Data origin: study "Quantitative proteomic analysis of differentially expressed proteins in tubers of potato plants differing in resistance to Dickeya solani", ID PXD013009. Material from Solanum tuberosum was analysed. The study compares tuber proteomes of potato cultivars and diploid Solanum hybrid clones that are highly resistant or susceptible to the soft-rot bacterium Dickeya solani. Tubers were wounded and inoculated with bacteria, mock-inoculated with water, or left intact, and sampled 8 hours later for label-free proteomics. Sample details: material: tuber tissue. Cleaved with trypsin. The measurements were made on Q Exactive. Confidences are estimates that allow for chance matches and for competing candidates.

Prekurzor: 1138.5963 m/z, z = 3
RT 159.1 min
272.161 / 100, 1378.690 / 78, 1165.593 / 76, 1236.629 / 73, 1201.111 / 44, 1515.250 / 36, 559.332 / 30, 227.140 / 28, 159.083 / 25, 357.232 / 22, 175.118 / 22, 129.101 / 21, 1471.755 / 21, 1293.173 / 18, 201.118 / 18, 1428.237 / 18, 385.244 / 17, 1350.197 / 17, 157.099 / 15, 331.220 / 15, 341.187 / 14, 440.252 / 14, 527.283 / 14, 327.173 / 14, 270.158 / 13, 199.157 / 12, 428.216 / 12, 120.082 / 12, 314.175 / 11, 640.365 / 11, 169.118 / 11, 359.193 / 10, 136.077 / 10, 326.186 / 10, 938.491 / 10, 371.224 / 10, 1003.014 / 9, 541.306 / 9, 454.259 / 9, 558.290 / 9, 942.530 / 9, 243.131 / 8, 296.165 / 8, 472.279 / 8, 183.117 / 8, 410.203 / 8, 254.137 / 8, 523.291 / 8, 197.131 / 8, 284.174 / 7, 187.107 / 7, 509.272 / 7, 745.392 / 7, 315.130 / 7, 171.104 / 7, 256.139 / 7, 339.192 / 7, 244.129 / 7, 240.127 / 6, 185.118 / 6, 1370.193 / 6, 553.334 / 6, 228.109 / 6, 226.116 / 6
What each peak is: 175.118: y_1 | 331.220: y_2 | 559.332: y_4 | 745.392: y_14++ | 938.491: y_17++ | 1003.014: y_18++ | 1165.593: y_21++ | 1201.111: y_22++ | 1236.629: y_23++ | 1293.173: y_24++ | 1350.197: y_25++ | 1428.237: y_27++ | 1471.755: y_28++ | 272.161: b_3 | 385.244: b_4 | 472.279: b_5 | 942.530: b_10 | 1370.193: y_26-NH3++ | 640.365: b_7-H2O | 129.101: internal VG-CO | 157.099: internal VG | 187.107: internal SV | 226.116: internal SVG-H2O | 244.129: internal SVG
Leading candidate: TGLISSVGNLAAPVEEWTVGGTALTALMDVERR
Confidence in the match: very high, 99%
Elemental formula: C148H245N41O49S; Share of listed intensity explained: 52%; Cleavages seen: 15 of 32; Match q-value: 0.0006; Residues whose order the peaks leave open: T1-L3, V7-G8, P13-E15, W17-V19, G20-D29, V30-E31